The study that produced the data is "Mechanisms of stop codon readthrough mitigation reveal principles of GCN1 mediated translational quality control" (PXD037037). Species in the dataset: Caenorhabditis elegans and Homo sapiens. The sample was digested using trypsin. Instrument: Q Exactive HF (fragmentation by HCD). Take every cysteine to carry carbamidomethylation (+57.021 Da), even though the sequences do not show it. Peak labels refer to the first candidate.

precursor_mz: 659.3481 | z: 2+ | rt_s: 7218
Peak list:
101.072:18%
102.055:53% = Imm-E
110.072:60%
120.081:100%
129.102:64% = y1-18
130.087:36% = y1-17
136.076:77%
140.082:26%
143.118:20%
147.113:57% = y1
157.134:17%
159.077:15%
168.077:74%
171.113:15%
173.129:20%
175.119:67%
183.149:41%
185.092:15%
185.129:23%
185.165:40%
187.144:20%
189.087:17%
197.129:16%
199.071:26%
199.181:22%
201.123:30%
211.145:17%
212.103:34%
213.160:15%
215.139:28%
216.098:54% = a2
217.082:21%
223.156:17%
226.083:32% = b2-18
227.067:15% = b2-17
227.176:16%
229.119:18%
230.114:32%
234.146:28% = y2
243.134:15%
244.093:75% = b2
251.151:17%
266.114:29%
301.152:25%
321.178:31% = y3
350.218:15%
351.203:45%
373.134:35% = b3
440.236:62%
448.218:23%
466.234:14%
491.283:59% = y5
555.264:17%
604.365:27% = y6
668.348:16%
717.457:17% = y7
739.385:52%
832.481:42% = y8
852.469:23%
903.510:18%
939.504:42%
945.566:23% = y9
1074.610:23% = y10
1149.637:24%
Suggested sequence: NEELDLIGLSSK
Match probability: 99%
Mods: none; Formula: C56H96N14O22; Share of listed intensity explained: 33%; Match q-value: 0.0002; Protein: MYND-type domain-containing protein (set-10, Q9XV44); Position in protein: 247-258; Precursor neutral mass: 1316.682 Da